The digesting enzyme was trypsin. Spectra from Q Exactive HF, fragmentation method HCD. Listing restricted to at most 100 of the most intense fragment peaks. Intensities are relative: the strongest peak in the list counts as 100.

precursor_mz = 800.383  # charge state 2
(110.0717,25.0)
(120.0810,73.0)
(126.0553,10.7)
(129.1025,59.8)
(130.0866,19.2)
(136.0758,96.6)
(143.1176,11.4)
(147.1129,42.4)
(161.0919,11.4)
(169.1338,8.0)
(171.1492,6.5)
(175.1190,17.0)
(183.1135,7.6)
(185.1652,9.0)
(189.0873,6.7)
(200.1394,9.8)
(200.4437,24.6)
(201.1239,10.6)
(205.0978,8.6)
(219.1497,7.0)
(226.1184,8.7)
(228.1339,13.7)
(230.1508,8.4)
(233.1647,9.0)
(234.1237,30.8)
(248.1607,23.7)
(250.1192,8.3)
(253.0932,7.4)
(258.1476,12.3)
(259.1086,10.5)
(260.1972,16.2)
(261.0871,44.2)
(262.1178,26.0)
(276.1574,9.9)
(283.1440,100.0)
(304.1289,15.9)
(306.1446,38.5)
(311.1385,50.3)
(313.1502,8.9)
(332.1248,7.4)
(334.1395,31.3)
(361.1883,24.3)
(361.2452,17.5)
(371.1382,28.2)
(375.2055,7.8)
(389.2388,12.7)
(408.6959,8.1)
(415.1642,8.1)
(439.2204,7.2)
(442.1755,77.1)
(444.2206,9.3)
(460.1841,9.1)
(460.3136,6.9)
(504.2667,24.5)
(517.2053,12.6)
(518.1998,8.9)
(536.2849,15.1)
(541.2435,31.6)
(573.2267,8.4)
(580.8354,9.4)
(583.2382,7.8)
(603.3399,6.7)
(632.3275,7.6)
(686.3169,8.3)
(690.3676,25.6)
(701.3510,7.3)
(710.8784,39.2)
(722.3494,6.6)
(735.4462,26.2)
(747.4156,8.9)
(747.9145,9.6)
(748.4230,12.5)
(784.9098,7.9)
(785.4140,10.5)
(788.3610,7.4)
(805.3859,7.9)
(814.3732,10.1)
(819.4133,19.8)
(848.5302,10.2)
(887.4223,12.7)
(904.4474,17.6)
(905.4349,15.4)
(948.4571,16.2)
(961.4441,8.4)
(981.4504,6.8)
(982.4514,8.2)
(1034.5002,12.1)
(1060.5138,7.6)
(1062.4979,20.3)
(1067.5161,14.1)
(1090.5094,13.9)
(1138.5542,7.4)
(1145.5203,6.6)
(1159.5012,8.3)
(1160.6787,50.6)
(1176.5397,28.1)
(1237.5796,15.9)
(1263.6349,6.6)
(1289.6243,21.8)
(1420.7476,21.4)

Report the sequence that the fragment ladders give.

For precursor m/z 800.383 and charge 2+: neutral mass 1598.751 Da.

The y-ion series, read from the C-terminus, with a start of 19.018 (water plus a proton):
y1 147.1129: +128.0951 = K
y2 276.1574: +129.0445 = E
y3 389.2388: +113.0814 = L/I
y4 504.2667: +115.0279 = D
y5 603.3399: +99.0732 = V
y6 690.3676: +87.0277 = S
y7 819.4133: +129.0457 = E
y8 948.4571: +129.0438 = E
y9 1062.4979: +114.0408 = N
y10 1176.5397: +114.0418 = N
y11 1289.6243: +113.0846 = L/I
Final y -> MH+: 310.13 = a gap that could be F + Y

These steps get as far as <gap 310.13>LNNEESVDLEK, leaving the gaps open. L is written for L/I.

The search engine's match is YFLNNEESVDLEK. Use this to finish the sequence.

YF weighs 310.132, for the gap of 310.13.
The peptide's calculated mass is 1598.746 Da.

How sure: 99%
Peak annotations: 147.1129 y1 +K; 276.1574 y2 +E; 389.2388 y3 +L; 504.2667 y4 +D; 603.3399 y5 +V; 690.3676 y6 +S; 819.4133 y7 +E; 948.4571 y8 +E; 1062.4979 y9 +N; 1176.5397 y10 +N; 1289.6243 y11 +L; 311.1385 b2 +YF; 129.1025 y1-H2O; 130.0866 y1-NH3; 258.1476 y2-H2O; 1159.5012 y10-NH3; 283.1440 a2; 375.2055 int. FLN; 120.0810 immonium F; 136.0758 immonium Y